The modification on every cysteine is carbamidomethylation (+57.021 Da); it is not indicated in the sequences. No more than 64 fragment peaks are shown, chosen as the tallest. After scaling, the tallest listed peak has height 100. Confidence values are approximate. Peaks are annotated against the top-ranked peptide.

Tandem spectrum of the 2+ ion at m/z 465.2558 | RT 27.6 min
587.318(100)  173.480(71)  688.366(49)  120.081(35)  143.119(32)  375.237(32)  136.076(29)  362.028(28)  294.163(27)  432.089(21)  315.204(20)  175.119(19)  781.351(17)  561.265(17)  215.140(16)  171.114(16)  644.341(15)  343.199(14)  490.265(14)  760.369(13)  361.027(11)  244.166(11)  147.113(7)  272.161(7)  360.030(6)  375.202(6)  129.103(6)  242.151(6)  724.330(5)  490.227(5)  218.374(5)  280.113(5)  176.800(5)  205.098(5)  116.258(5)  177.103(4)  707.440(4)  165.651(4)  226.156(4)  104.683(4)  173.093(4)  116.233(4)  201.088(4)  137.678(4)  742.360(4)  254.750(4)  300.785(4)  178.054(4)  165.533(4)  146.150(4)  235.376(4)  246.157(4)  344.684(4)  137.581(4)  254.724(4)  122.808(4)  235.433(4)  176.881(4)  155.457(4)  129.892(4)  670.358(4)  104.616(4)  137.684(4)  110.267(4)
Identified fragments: 175.119: y1; 375.237: y3; 490.265: y4; 587.318: y5; 294.163: y5 2+; 688.366: y6; 344.684: y6 2+; 242.151: b3; 343.199: b4; 670.358: y6-H2O; 315.204: a4; 272.161: int GIT
Call: AGITPDSIR
Chance of being right: 99%
PTMs: none
Mass error: -0.8 ppm
Matched intensity: 37%
Protein's organism: Nitratidesulfovibrio vulgaris
Precursor neutral mass: 928.497 Da

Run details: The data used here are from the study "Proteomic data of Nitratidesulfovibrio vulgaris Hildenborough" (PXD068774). Sample from Nitratidesulfovibrio vulgaris str. Hildenborough. Sample details: strain: Hildenborough DSM 644; material: whole cell pellet; treatment: no sulfamethoxazole; dose: 0 µM; medium: hydrogen, acetate, sulfate; time: day 31, late stationary phase; extract: tryptic digest of crude extract. The protease used was trypsin. How were the spectra acquired? On Orbitrap Fusion, using HCD.